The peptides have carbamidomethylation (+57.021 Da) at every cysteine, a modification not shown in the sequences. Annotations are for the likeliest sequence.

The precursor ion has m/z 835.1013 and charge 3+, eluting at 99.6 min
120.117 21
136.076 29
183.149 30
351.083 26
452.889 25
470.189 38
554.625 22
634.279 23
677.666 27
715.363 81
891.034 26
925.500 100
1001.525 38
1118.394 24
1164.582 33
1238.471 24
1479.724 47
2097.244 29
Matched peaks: 136.076 -> immonium Y, 470.189 -> int PADAD, 715.363 -> y7, 925.500 -> y9, 1001.525 -> b8, 1164.582 -> b9, 1479.724 -> b12
Interpretation: ILNRPFEMYVTDVPIPADADVK (weak, 60%)

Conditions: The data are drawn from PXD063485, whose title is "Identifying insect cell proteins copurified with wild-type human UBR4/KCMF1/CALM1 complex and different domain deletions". The sample analysed here came from Trichoplusia ni. Sample details: strain: High Five cells; material: purified recombinant human UBR4/KCMF1/CALM1 complex with copurified insect proteins; extract: HisTrap affinity and size-exclusion purification. The protease used was trypsin. The measurements used Orbitrap Exploris 480 as the mass spectrometer and HCD for fragmentation.